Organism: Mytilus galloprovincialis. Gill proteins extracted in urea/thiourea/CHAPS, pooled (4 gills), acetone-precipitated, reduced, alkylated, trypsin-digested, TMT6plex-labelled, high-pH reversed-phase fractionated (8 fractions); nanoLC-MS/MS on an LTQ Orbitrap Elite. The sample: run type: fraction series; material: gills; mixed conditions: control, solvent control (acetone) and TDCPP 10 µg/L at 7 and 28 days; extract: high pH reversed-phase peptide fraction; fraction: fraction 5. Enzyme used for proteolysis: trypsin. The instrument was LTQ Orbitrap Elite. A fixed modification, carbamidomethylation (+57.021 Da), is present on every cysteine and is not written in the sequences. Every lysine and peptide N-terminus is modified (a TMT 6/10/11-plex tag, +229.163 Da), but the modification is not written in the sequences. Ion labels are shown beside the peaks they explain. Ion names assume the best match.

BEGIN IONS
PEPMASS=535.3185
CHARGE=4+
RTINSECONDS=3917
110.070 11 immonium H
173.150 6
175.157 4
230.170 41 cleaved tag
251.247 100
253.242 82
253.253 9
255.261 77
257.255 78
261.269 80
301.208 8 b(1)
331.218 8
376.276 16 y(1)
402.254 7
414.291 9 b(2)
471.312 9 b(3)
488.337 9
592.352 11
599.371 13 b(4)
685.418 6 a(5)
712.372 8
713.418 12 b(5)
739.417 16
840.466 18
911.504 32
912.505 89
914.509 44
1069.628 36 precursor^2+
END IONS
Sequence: ALGQNPTEHEVKK
Estimated confidence: probable
Next best: none
Modifications: only the fixed ones | Mass error: -0.7 ppm | Intensity explained: 19% | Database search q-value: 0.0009 | Protein match: Sulfhydryl light chain (MGAL_10B060016, A0A8B6FY03) | Position in protein: 39-51 | Order not fixed by the main ion series: P6-K12